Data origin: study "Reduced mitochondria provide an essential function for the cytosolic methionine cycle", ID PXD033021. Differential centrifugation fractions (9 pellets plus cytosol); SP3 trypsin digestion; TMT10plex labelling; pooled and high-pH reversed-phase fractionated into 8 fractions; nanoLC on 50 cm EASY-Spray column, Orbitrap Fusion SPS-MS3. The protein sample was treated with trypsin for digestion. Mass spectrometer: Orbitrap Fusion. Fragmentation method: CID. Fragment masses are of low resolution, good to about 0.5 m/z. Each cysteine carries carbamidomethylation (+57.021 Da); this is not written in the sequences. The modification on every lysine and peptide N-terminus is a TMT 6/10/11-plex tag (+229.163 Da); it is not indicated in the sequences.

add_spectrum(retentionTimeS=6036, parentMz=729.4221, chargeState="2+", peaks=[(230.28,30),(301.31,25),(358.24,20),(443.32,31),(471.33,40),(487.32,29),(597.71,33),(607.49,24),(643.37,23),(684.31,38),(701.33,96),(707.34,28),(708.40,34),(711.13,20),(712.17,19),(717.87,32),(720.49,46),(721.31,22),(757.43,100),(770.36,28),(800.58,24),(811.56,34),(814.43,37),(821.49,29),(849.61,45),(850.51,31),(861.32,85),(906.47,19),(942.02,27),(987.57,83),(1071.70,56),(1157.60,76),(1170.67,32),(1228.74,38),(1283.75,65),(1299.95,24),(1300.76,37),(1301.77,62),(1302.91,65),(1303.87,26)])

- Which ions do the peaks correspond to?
  757.43 = y6+ | 987.57 = y8+ +TE | 1157.60 = y10+ +GL | 301.31 = b1+ +A | 358.24 = b2+ +G | 471.33 = b3+ +L | 701.33 = b5+ +TE | 861.32 = b6+ +C | 1071.70 = b8+ +PL | 1170.67 = b9+ +V | 1283.75 = b10+ +L | 443.32 = a3+ | 720.49 = parent-H2O++

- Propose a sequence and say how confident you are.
  AGLTECPLVLR (prob. 99%)

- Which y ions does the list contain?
  y6, y8 and y10.

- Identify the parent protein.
  Uncharacterized protein (PAPYR_4171, A0ABQ8UKN8), residues 422 to 432.